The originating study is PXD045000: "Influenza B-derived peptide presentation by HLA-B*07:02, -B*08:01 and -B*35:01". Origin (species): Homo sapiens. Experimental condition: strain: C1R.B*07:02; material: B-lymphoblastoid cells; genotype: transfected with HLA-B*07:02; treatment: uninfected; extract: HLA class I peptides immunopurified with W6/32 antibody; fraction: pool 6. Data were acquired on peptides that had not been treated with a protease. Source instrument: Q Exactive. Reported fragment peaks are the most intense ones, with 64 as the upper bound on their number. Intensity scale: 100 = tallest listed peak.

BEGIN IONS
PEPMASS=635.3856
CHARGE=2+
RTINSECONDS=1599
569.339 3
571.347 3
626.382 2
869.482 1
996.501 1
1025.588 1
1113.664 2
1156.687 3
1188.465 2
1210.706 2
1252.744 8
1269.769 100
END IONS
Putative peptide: RPASLTKDRLL
Chance of being right: 90%
PTMs: none
Matched intensity: 82%
Bonds covered: 3 of 10
Taxon: Homo sapiens
Precursor neutral mass: 1268.757 Da
Ion assignments:
626.382 → p-H2O++
869.482 → b8+
1025.588 → b9+
1113.664 → y10+
1269.769 → p+